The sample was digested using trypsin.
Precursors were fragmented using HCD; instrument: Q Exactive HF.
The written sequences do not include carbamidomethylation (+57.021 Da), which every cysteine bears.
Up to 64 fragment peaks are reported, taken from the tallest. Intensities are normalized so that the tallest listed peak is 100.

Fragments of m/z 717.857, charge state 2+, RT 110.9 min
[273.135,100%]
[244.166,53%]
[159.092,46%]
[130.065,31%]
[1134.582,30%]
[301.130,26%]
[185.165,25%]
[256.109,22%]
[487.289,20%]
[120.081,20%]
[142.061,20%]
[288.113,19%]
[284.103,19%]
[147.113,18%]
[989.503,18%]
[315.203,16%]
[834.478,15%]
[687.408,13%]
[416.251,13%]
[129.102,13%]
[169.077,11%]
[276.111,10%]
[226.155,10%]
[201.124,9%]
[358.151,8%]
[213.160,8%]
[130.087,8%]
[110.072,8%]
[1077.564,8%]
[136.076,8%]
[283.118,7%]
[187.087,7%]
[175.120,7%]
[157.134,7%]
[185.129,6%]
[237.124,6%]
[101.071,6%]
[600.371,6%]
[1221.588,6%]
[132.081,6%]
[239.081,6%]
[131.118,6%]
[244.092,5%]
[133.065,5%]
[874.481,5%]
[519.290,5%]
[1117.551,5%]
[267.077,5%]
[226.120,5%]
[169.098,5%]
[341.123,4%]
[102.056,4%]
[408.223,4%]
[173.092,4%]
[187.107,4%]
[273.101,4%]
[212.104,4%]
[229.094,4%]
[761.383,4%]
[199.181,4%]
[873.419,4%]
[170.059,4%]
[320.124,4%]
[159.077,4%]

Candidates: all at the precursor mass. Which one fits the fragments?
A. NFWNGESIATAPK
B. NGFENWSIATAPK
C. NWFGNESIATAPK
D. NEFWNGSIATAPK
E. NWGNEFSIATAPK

E, that is, NWGNEFSIATAPK. Compare the matched b and y ions: 7 for A, 7 for B, 9 for C, 8 for D and 12 for E.

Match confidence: 99%
Ion assignments: 273.14 a2; 244.17 y2; 159.09 immonium W; 1134.58 y11; 301.13 b2; 487.29 y5; 120.08 immonium F; 284.10 b2-NH3; 147.11 y1; 315.20 y3; 834.48 y8; 687.41 y7; 416.25 y4; 129.10 y1-H2O; 226.16 y2-H2O; 201.12 internal SI; 358.15 b3; 130.09 y1-NH3; 1077.56 y10; 283.12 b2-H2O; 157.13 internal IA-CO; 185.13 internal IA; 600.37 y6; 244.09 internal NE; 1117.55 y11-NH3; 169.10 internal AP; 341.12 b3-NH3; 102.06 immonium E; 173.09 internal AT